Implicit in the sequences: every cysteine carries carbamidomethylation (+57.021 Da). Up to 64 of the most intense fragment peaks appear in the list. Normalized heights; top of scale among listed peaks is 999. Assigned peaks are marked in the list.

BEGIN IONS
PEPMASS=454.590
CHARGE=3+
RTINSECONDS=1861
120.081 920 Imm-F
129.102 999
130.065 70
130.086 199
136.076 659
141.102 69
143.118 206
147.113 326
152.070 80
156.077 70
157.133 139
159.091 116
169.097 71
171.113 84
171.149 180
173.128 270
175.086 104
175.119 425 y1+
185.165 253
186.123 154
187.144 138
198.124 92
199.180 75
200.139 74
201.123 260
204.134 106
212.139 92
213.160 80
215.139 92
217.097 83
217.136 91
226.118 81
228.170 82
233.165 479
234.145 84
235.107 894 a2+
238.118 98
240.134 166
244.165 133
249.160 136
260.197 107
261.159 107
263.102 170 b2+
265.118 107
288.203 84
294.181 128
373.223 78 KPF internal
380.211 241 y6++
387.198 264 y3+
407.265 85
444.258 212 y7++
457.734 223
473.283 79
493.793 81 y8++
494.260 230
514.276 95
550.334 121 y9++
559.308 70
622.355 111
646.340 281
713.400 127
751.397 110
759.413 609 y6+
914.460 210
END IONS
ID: DFIVKPFKPDR (near certain)
Bond coverage: 6 of 10
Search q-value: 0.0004
Precursor neutral mass: 1360.748 Da
Order not fixed by the main ion series: D1-F2, P6-K8, P9-D10

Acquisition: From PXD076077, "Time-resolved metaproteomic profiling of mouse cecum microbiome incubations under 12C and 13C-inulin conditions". Mouse cecal microbial communities were incubated anaerobically in diluted medium with inulin, either unlabeled or uniformly 13C-labeled, to trace substrate assimilation into proteins by proteomic stable isotope probing. Samples were taken over a 24-hour time course (0–24 h) with biological replicates and analysed by label-free metaproteomics. Cecal microbial cells incubated anaerobically at 37 °C in 10-fold diluted Gifu medium with 4 g/l inulin or U-13C-inulin; proteins trypsin-digested; label-free DDA LC-MS/MS on Orbitrap Fusion. Enzyme used for proteolysis: trypsin. Instrument: Orbitrap Fusion, HCD.